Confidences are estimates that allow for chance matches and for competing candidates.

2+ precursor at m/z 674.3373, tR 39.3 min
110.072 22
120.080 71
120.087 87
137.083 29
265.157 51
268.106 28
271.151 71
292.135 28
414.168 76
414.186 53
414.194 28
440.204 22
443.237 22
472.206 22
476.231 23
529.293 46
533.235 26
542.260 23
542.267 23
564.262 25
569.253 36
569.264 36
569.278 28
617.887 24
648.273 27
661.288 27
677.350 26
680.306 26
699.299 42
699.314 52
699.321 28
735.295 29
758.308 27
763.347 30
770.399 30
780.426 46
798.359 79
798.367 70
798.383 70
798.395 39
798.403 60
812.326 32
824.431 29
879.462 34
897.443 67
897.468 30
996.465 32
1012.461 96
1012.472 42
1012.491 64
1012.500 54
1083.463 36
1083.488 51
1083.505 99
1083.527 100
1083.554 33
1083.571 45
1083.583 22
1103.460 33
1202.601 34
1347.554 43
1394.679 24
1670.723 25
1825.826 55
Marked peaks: imm H 110.072 | imm F 120.080 | y2 265.157 | b3 414.186 | b10 2+ 542.260 | b6 699.314 | b7 798.383 | b8-H2O 879.462 | b8 897.443 | b9 1012.472 | b10 1083.505
Hits: {"FHELGDVVDAFV": "99%"}
Mods: none
Calculated monoisotopic mass: 1346.6507 Da
Precursor error: +7.0 ppm
Share of listed intensity explained: 22%
Bond coverage: 6 of 11
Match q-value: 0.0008
Source protein: Beta-1,4-mannosyl-glycoprotein 4-beta-N-acetylglucosaminyltransferase (MGAT3, Q09327)
Residues: 225-236
Taxon: Homo sapiens
Precursor neutral mass: 1346.660 Da

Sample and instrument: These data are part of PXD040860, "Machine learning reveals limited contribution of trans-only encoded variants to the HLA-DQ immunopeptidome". Sample from Homo sapiens. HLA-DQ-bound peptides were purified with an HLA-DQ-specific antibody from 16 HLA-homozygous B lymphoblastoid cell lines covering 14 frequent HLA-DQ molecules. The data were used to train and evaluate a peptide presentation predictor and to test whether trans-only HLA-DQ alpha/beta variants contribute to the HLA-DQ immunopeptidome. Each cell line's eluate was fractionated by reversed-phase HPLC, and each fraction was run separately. Recorded for this sample: run type: fraction series; strain: IHW09063; material: HLA-homozygous B lymphoblastoid cells; medium: RPMI with 15% fetal bovine serum and sodium pyruvate; extract: HLA-DQ-bound peptides (SPVL3 antibody affinity eluate); fraction: RP-HPLC fraction 25. The peptides were not produced by a protease digestion step. Run on TripleTOF 5600.